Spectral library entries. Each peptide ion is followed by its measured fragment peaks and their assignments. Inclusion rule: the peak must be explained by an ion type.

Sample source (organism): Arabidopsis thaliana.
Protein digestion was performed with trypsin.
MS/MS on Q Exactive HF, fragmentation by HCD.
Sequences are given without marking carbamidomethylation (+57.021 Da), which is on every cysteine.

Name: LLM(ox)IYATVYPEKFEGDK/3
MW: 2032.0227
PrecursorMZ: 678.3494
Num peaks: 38
102.055 4 imm. E
120.081 26 imm. F
129.102 25 y1-H2O
130.086 6 y1-NH3
136.076 75 imm. Y
147.113 24 y1
173.128 5 internal TV-CO
199.181 100 a2
201.124 14 internal TV
227.102 6 internal PE
227.175 44 b2
233.133 33 internal LM(ox)-CO
235.106 5 internal YA
249.158 11 internal IY-CO
261.126 39 internal LM(ox)
277.154 9 internal IY
318.146 5 internal YAT-H2O
319.162 14 y3
336.157 6 internal YAT
348.192 7 internal IYA
374.211 40 b3
424.191 20 internal M(ox)IY
475.233 28 y8²⁺
487.291 4 b4
556.766 18 y9²⁺
595.271 15 y5
692.339 15 y12²⁺
723.368 7 y6
773.872 21 y13²⁺
830.421 14 y14²⁺
871.931 5 y15-CH4SO²⁺
903.936 16 y15²⁺
949.462 74 y8
1112.525 42 y9
1211.591 16 y10
1312.643 18 y11
1383.671 17 y12
1546.737 5 y13
Probability: 99%

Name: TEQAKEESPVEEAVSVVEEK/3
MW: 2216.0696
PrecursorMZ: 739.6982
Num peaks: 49
101.071 9 imm. Q
102.055 13 imm. E
129.102 14 y1-H2O
147.113 8 y1
169.134 15 internal PV-CO
187.108 6 internal VS
197.129 11 internal PV
203.103 26 y3²⁺
229.119 5 internal VE
231.098 42 b2
241.082 8 internal EE-H2O
258.144 10 y2-H2O
259.092 21 internal EE
276.157 18 y2
286.176 5 internal VSV
312.119 7 internal EEA-H2O
326.171 17 internal PVE
330.130 10 internal EEA
359.157 15 b3
387.188 19 y3-H2O
405.198 20 y3
430.193 15 b4
443.200 8 b8-H2O²⁺
452.204 6 b8²⁺
455.213 11 internal PVEE
491.727 19 b9-H2O²⁺
500.733 32 b9²⁺
504.267 32 y4
526.254 8 internal PVEEA
550.267 10 b10²⁺
558.286 5 b5
603.337 23 y5
614.789 18 b11²⁺
657.844 10 y12²⁺
679.309 21 b12²⁺
687.331 6 b6
690.367 100 y6
714.830 11 b13²⁺
789.436 65 y7
816.375 15 b7
860.474 45 y8
885.396 19 b8-H2O
903.406 42 b8
985.484 7 y18-NH3²⁺
989.516 40 y9
1081.515 5 b10-H2O
1099.529 22 b10
1118.558 41 y10
1228.571 7 b11
Probability: 99%

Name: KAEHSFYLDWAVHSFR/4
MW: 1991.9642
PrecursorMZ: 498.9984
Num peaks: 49
110.072 46 imm. H
120.081 49 imm. F
136.076 63 imm. Y
159.092 62 imm. W
175.119 11 y1
207.113 24 internal SF-CO
233.624 10 b4²⁺
235.107 7 internal SF
258.123 7 internal WA
264.637 6 y4-H2O²⁺
267.109 6 internal EH
268.627 9 b5-NH3²⁺
273.643 41 y4²⁺
277.143 6 b5²⁺
283.144 9 internal FY-CO
302.113 12 internal DW
311.139 6 internal FY
322.188 9 y2
323.176 12 y5²⁺
338.146 6 internal AEH
350.674 6 b6²⁺
358.694 7 y6²⁺
373.151 9 internal DWA
392.182 13 internal YLD
409.219 57 y3
415.195 6 internal LDW
432.204 8 b7²⁺
443.223 12 y7-NH3²⁺
449.219 7 b4-NH3
451.735 23 y7²⁺
466.241 21 b4
486.235 6 internal LDWA
509.248 16 y8²⁺
535.261 6 b5-H2O
536.250 8 b5-NH3
537.750 6 b9-NH3²⁺
546.278 100 y4
553.268 9 b5
565.791 22 y9²⁺
645.346 42 y5
647.324 17 y10²⁺
683.321 6 b6-NH3
700.341 8 b6
716.384 34 y6
863.399 7 b7
902.468 12 y7
1017.486 17 y8
1074.491 6 b9-NH3
1091.520 7 b9
Probability: 98%

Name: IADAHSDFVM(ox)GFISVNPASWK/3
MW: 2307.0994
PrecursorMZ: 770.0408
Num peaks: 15
120.081 100 imm. F
129.103 21 y1-H2O
147.113 16 y1
552.245 15 b10²⁺
588.315 32 y5
702.358 26 y6
801.428 15 y7
857.382 16 b8
870.436 28 y8-H2O
888.457 66 y8
956.439 24 b9
1001.549 43 y9
1160.498 18 b11
1205.627 16 y11
1307.582 13 b12
Probability: 99%